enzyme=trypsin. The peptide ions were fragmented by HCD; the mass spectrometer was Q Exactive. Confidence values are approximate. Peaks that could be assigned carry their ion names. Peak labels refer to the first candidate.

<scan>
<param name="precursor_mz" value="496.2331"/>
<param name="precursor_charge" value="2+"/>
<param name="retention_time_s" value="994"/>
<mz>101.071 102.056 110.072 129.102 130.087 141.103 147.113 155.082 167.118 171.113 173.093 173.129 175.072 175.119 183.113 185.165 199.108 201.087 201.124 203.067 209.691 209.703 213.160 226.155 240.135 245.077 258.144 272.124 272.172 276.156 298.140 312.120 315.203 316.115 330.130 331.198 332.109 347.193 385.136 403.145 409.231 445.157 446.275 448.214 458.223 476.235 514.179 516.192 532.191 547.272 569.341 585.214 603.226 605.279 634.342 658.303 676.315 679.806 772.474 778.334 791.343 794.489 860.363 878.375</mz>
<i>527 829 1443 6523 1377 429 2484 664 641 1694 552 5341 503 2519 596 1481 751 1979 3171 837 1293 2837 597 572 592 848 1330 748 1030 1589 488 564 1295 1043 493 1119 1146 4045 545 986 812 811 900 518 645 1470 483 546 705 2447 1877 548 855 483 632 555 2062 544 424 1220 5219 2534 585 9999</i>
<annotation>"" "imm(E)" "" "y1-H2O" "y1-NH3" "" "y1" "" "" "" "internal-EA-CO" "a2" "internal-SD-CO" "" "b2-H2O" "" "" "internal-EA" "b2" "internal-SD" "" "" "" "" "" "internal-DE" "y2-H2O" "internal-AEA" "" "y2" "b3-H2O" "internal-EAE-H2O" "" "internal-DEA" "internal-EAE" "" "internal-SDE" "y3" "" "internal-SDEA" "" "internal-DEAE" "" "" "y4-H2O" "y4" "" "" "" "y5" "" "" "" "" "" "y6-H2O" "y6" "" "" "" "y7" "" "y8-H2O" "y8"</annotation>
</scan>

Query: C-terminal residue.
Lysine (K)

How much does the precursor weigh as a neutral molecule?
It comes to 990.452 Da, via (m/z − 1.00728) × 2.

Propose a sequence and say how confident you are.
ISDEAEAEK (near certain)

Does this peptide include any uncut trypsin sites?
It has none.